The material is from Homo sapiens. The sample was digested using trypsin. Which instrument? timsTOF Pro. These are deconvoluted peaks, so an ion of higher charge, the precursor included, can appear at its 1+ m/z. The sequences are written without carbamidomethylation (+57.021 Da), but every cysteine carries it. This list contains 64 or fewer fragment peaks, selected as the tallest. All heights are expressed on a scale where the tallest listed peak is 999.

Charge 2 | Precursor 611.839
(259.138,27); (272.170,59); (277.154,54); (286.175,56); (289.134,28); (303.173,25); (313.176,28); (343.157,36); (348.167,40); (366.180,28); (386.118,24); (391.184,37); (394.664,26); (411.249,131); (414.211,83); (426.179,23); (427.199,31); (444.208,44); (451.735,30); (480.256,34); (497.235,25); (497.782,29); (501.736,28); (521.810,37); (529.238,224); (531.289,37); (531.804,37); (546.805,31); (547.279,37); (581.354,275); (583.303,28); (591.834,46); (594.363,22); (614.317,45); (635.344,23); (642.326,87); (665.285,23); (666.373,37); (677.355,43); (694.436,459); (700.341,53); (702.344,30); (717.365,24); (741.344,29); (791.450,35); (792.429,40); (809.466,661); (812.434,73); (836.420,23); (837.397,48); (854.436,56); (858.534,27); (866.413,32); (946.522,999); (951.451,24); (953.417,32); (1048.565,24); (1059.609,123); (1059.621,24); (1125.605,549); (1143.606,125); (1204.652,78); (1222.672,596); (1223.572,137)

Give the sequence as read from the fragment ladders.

The 2+ precursor at m/z 611.839 corresponds to a neutral mass of 1221.663 Da.

y ions: C-terminus first, starting mass water plus a proton (19.018):
y? 411.249: +392.231 = an open gap
y? 581.354: +170.105 = possibly A + V, or G + L/I (order not shown)
y? 694.436: +113.082 = L/I
y? 809.466: +115.030 = D
y? 946.522: +137.056 = H
y? 1059.609: +113.087 = L/I
Remainder from the last y ion to MH+: 163.06 = Y

Series: b; read from: N-terminus; start: a proton (1.007):
b2 277.154: +276.147 = possibly L/I + Y (order not shown)
b3 414.211: +137.057 = H
b4 529.238: +115.027 = D
b5 642.326: +113.088 = L/I
b7 812.434: +170.108 = possibly A + V, or G + L/I (order not shown)
b9 1048.565: +236.131 = possibly H + V (order not shown)
Going from the last b ion to the whole peptide (MH+ minus water): 156.10 = R

Putting the steps together: YLHDL<170.108><236.131>R. This is not a full sequence. I and L are not distinguished.

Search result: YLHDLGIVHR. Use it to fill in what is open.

170.108 = GI (calculated 170.106)
236.131 = VH (calculated 236.127)
The whole peptide comes to 1221.662 Da, against 1221.663 measured.

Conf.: 99%
Ion assignments:
  946.52 y8
  809.47 y7
  1222.67 parent
  694.44 y6
  581.35 y5
  529.24 b4
  411.25 y3
  1059.61 y9
  642.33 b5
  414.21 b3
  812.43 b7
  277.15 b2
  792.43 y7-NH3
  791.45 y7-H2O
  366.18 internal-LHD
  1048.57 b9